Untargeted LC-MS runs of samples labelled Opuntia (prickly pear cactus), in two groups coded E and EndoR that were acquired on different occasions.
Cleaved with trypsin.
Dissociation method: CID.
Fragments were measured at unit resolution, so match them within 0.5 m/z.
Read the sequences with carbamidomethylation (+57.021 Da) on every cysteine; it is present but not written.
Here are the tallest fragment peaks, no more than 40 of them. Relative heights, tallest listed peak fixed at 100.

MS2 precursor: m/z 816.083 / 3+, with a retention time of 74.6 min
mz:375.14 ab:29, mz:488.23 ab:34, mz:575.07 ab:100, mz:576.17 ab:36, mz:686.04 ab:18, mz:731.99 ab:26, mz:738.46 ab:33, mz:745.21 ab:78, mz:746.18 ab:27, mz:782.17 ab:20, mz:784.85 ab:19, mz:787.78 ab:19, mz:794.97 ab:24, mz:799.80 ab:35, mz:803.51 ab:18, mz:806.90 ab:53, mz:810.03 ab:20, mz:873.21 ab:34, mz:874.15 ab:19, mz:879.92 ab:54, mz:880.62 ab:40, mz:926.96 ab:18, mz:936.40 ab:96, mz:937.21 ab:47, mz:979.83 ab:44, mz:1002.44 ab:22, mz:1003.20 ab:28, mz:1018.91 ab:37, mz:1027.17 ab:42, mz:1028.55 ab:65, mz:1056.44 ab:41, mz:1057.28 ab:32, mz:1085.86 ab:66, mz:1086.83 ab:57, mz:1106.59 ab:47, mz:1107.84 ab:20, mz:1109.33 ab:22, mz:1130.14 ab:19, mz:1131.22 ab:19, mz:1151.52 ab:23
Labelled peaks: 375.14 (y3) | 488.23 (y4) | 575.07 (y5) | 576.17 (y5 13C) | 745.21 (y7) | 746.18 (y7 13C) | 787.78 (b15 2+) | 810.03 (p-H2O 3+) | 873.21 (y8) | 874.15 (y8 13C) | 879.92 (b17 2+) | 936.40 (b18 2+) | 979.83 (b19 2+) | 1002.44 (y9) | 1085.86 (b21 2+) | 1131.22 (y10)
Proposed peptide: VLGEQFGVEAVEGEEQGISLVEK, 90%
Modifications: none; Intensity explained: 47%; Backbone bonds with an ion: 9 of 22; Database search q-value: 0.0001; Measured neutral mass: 2445.227 Da